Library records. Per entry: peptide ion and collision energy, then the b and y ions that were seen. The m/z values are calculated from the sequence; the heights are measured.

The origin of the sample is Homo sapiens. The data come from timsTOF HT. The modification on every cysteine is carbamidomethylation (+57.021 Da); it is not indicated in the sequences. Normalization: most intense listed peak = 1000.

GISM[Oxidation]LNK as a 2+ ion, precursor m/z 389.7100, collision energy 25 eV
608.31 1000 <y(5)>, 521.28 469 <y(4)>, 374.24 417 <y(3)>, 261.16 396 <y(2)>, 258.14 292 <b(3)>, 721.39 245 <y(6)>

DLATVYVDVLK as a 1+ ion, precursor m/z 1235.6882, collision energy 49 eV
663.33 1000 <b(6)>, 359.27 796 <y(3)>, 936.54 714 <y(8)>, 762.40 704 <b(7)>, 877.43 592 <b(8)>, 401.20 582 <b(4)>, 736.42 531 <y(6)>, 573.36 521 <y(5)>
1089.58 510 <b(10)>, 1007.58 469 <y(9)>, 500.27 439 <b(5)>, 976.50 388 <b(9)>, 474.29 337 <y(4)>, 835.49 275 <y(7)>

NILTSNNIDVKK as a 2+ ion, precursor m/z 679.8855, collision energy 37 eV
1018.55 1000 <y(9)>, 1131.64 655 <y(10)>, 275.21 607 <y(2)>, 643.34 393 <b(6)>, 757.38 384 <b(7)>, 830.47 374 <y(7)>, 374.28 335 <y(3)>, 341.22 262 <b(3)>
985.49 257 <b(9)>, 602.39 252 <y(5)>, 489.30 223 <y(4)>, 228.13 204 <b(2)>, 917.51 199 <y(8)>, 442.27 194 <b(4)>, 529.30 184 <b(5)>, 716.43 117 <y(6)>